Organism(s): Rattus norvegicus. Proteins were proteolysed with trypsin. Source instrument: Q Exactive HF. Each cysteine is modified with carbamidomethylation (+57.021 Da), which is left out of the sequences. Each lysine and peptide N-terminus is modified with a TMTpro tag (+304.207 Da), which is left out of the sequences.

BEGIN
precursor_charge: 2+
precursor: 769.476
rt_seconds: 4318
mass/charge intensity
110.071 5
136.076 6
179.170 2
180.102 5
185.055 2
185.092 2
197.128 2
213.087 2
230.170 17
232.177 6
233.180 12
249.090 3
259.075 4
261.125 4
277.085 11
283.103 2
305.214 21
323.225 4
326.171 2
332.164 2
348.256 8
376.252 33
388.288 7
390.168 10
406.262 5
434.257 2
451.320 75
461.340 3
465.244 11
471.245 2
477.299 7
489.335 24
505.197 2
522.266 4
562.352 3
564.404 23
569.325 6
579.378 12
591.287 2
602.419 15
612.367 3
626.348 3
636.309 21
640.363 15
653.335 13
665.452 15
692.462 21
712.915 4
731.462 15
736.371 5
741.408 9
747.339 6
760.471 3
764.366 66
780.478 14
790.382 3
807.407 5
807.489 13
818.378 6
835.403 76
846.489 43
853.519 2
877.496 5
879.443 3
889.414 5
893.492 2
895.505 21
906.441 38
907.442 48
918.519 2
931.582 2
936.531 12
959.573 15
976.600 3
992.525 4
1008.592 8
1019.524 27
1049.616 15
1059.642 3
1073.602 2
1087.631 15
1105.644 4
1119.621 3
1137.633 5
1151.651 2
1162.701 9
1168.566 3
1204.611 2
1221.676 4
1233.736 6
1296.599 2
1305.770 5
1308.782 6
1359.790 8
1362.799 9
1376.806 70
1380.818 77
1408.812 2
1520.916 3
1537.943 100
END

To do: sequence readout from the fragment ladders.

Taking the precursor at m/z 769.476 with its charge of 2+, we get a neutral mass of 1536.937 Da.

The y-ion series, read from the C-terminus, with a start of 19.018 (water plus a proton):
y1 451.320: +432.302 = K(+304.21)
y2 579.378: +128.058 = Q
y3 692.462: +113.084 = L/I
y4 807.489: +115.027 = D
y5 936.531: +129.042 = E
y6 1049.616: +113.085 = L/I
y7 1162.701: +113.085 = L/I
MH+ - last y ion: 375.24 = A with the terminal +304.21

b series, reading in from the N-terminus, initial value a proton (1.007):
b1 376.252: +375.245 = A with the terminal +304.21
b2 489.335: +113.083 = L/I
b3 602.419: +113.084 = L/I
b4 731.462: +129.043 = E
b5 846.489: +115.027 = D
b6 959.573: +113.084 = L/I
b7 1087.631: +128.058 = Q
From the last b ion up to MH+ less water: 432.30 = K(+304.21)

The spectrum is assigned to AILEDLQK, calculated mass 1536.937 Da. Caveat: nothing in these steps tells L from I.

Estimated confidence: confident
What each peak is: {"305.214": "intact tag", "348.256": "a1", "376.252": "b1", "451.320": "y1", "461.340": "a2", "471.245": "int ILED", "489.335": "b2", "562.352": "y2-NH3", "579.378": "y2", "602.419": "b3", "692.462": "y3", "731.462": "b4", "760.471": "precursor-H2O^2", "807.489": "y4", "846.489": "b5", "918.519": "y5-H2O", "931.582": "a6", "936.531": "y5", "959.573": "b6", "1049.616": "y6", "1059.642": "a7", "1087.631": "b7", "1162.701": "y7", "1537.943": "precursor"}